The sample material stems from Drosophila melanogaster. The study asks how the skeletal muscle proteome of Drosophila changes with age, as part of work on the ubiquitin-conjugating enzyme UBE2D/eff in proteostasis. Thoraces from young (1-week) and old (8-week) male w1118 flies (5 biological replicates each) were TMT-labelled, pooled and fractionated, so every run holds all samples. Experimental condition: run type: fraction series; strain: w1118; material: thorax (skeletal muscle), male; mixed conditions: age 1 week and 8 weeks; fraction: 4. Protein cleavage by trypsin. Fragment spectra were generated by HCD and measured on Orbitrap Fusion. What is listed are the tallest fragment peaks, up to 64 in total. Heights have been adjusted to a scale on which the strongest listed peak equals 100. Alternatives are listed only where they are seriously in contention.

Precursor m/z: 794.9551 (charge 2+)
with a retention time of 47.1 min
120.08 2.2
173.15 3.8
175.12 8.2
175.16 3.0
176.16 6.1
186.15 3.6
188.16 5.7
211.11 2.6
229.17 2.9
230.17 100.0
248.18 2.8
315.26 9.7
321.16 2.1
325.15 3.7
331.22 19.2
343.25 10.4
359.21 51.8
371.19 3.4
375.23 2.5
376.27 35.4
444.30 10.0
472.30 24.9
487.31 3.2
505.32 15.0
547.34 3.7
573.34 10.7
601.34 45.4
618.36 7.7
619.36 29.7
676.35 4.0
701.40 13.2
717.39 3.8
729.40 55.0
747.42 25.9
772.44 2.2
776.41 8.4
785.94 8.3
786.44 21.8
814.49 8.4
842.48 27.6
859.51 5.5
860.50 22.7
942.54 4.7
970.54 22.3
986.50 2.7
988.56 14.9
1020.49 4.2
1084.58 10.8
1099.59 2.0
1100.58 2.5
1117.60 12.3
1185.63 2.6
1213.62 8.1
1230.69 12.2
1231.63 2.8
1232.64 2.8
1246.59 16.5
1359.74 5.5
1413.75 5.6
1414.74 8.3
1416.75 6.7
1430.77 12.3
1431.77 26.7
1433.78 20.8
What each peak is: 376.27: y1; 505.32: y2; 619.36: y3; 747.42: y4; 860.50: y5; 988.56: y6; 1117.60: y7; 1230.69: y8; 359.21: b1; 472.30: b2; 601.34: b3; 729.40: b4; 842.48: b5; 970.54: b6; 1084.58: b7; 1213.62: b8; 487.31: y2-H2O; 1099.59: y7-H2O; 1100.58: y7-NH3; 331.22: a1; 444.30: a2; 573.34: a3; 701.40: a4; 814.49: a5; 942.54: a6; 1185.63: a8; 785.94: precursor-H2O^2; 786.44: precursor-NH3^2; 371.19: int LEQ; 230.17: cleaved tag
Ranked matches: {"(tmt)-ELEQLQNEK(tmt)": 0.90}
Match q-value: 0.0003 | Order taken from the database: none
Probably co-isolated: (tmt)-LPESSENVESIR, charge 2, m/z 794.93; its peaks: 175.12: y1; 375.23: y3; 717.39: y6; 986.50: b7; 1020.49: y9; 1246.59: y11